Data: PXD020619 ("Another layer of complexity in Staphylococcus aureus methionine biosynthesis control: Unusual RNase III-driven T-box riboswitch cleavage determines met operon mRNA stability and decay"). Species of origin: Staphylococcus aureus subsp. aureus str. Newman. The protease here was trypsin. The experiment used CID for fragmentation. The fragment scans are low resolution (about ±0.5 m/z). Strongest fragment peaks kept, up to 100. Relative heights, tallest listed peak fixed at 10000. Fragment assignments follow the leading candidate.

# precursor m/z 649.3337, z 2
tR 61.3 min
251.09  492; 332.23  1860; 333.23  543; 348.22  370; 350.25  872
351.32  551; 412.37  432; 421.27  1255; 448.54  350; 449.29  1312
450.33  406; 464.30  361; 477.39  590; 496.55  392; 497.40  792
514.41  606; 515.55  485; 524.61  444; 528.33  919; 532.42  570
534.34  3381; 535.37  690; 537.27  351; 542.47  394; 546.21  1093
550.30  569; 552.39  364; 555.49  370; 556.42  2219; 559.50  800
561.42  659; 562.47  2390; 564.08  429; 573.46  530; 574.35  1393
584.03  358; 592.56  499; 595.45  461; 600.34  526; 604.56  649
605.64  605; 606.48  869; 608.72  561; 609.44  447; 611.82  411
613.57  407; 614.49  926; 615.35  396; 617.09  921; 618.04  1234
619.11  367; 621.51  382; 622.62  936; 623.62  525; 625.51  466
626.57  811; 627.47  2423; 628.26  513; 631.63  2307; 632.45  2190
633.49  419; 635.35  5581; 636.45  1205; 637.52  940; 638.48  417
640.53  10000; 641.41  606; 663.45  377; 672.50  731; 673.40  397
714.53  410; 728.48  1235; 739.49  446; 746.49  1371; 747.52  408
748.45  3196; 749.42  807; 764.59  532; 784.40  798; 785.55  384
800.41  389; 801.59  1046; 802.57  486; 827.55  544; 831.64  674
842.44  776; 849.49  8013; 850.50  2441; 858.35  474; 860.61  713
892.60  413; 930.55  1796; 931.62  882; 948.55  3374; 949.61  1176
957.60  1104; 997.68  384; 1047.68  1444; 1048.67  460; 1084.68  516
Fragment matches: b2+ = 251.09; b3-H2O+ = 332.23; y3+ = 348.22; b3+ = 350.25; a4+ = 421.27; b4+ = 449.29; b4+ iso1 = 450.33; y4+ = 477.39; b5-H2O+ = 532.42; y5+ = 534.34; y5+ iso1 = 535.37; b5+ = 550.30; y6+ = 635.35; y6+ iso1 = 636.45; p-H2O++ = 640.53; b6+ = 663.45; b7-H2O+ = 746.49; b7-H2O+ iso1 = 747.52; y7+ = 748.45; y7+ iso1 = 749.42; b7+ = 764.59; y8+ = 849.49; y8+ iso1 = 850.50; y9-H2O+ = 930.55; y9-H2O+ iso1 = 931.62; y9+ = 948.55; y9+ iso1 = 949.61; y10+ = 1047.68; y10+ iso1 = 1048.67
Candidate peptides: {"YSVVTITGENSK": 0.99}
PTMs: none
Monoisotopic mass: 1296.6561 Da
Precursor mass error: -2.5 ppm
Matched intensity: 52%
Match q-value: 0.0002
Source protein: ABC transporter, ATP-binding protein (NWMN_1763, A0A0H3KHD4)
Position in protein: 355-366
Organism: Staphylococcus aureus
Measured neutral mass: 1296.653 Da